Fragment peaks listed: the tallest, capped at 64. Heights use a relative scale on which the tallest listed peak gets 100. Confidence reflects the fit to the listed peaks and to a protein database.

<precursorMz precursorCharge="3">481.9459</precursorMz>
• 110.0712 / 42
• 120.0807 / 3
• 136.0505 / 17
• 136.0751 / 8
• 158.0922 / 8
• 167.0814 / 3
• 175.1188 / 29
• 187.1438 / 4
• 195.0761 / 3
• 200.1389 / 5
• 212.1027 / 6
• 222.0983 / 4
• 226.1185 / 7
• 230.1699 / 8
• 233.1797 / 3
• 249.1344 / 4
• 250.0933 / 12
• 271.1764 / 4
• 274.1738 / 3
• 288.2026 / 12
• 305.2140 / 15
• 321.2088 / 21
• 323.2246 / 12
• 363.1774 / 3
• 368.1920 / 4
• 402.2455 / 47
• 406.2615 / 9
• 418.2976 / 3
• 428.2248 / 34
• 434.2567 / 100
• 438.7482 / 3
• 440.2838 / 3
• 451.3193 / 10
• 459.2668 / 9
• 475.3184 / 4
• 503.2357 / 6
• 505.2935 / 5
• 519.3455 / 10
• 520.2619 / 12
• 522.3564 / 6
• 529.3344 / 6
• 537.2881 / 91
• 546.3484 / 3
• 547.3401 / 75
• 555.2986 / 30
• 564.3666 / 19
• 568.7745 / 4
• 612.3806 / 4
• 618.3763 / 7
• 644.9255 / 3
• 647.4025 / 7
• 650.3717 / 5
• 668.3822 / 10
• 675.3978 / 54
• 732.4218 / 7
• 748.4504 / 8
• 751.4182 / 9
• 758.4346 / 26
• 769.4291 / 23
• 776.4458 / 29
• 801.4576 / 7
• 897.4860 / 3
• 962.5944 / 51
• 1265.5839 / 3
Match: (+304.21)-ELQTLH(+15.99)NLR (90%)
Modifications: a TMTpro tag on the N-terminus and oxidation on H6
Chemical formula: C56[13C]7H107N17[15N]2O19
Cleavages seen: 8 of 8
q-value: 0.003
Measured neutral mass: 1442.816 Da
Residues the ladder does not order: none
Peak assignments: 434.2567 b1 | 537.2881 y4-H2O | 547.3401 b2 | 675.3978 b3 | 402.2455 y3 | 110.0712 immonium H | 555.2986 y4 | 175.1188 y1 | 776.4458 b4 | 758.4346 b4-H2O | 769.4291 y6 | 305.2140 intact tag | 288.2026 y2 | 519.3455 a2 | 668.3822 y5 | 751.4182 y6-H2O | 406.2615 a1 | 158.0922 y1-NH3 | 748.4504 a4 | 647.4025 a3 | 529.3344 b2-H2O | 271.1764 y2-NH3 | 368.1920 int. TLH(+15.99) | 897.4860 y7

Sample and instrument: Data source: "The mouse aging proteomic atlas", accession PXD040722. Species: Mus musculus. Recorded for this sample: strain: C57BL/6J; genotype: wild type; mixed in run: ages 6, 15, 24 and 30 months. Digestion enzyme: trypsin. Acquisition instrument: Orbitrap Fusion Lumos.